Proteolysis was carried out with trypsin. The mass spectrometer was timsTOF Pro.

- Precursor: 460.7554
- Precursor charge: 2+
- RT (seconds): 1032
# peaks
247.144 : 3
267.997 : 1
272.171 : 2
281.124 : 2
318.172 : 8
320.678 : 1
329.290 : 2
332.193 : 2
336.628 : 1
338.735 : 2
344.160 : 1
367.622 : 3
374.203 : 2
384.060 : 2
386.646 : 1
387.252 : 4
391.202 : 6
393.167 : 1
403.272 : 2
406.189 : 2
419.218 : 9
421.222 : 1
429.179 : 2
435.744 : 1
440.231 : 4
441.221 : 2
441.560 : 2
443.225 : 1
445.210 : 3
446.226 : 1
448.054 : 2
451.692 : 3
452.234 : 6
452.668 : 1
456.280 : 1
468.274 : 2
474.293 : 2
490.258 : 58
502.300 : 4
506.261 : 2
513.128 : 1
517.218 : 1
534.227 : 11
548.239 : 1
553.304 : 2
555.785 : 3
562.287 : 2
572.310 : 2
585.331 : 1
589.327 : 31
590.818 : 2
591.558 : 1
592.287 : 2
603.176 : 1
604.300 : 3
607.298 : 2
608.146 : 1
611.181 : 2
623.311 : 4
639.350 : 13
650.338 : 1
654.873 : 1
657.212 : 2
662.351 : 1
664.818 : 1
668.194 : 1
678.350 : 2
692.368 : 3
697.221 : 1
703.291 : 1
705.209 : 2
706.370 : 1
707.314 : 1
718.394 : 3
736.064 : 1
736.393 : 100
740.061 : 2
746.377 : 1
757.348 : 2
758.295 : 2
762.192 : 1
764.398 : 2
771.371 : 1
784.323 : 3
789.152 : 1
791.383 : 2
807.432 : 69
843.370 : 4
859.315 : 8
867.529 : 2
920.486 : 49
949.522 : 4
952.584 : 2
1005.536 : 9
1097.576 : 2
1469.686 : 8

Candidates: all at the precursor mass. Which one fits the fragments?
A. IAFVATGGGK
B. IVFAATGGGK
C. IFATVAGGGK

IAFVATGGGK (A). Looking at matched b and y ions, we get 8 for A, 5 for B and 4 for C.

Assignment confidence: confident
Fragment assignments:
- internal FV, 247.14
- y4+, 318.17
- b3+, 332.19
- y5+, 419.22
- y6+, 490.26
- b5+, 502.30
- y7-NH3+, 572.31
- b6-H2O+, 585.33
- y7+, 589.33
- y8-H2O+, 718.39
- y8+, 736.39
- y9+, 807.43